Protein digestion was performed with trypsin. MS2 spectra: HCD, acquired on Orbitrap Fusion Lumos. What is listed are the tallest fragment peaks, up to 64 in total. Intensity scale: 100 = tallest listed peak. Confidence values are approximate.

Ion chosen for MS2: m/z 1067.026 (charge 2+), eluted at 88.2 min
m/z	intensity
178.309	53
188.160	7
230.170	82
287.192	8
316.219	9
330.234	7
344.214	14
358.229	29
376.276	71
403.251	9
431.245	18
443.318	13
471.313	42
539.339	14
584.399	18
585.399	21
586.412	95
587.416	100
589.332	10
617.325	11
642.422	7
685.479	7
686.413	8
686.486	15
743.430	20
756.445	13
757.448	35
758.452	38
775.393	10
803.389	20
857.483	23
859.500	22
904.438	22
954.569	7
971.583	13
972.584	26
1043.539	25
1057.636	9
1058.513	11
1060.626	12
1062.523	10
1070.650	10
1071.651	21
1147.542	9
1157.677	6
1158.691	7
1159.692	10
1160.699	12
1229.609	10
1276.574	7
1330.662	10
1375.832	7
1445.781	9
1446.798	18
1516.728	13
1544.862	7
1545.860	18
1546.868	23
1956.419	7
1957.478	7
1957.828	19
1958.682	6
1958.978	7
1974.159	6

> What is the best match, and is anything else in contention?
[+229.1629]-NSWGETWGENGFYK[+229.1629]
How sure: confident, 99%
Alternatives: none close

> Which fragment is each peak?
376.276 = y1 +K[+229.1629], 539.339 = y2 +Y, 686.413 = y3 +F, 743.430 = y4 +G, 1043.539 = y7 +GEN, 1229.609 = y8 +W, 1330.662 = y9 +T, 1516.728 = y11 +GE, 344.214 = b1 +[+229.1629]-N, 431.245 = b2 +S, 617.325 = b3 +W, 803.389 = b5 +GE, 904.438 = b6 +T, 1147.542 = b8 +WG, 1276.574 = b9 +E, 316.219 = a1, 403.251 = a2, 589.332 = a3, 775.393 = a5, 1058.513 = prec-NH3²⁺, 230.170 = intact tag

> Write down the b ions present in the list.
b1, b2, b3, b5, b6, b8 and b9.

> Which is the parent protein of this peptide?
Cysteine protease RD19A (RD19A, P43296), residues 329 to 342; number of other genes with the same peptide: 2.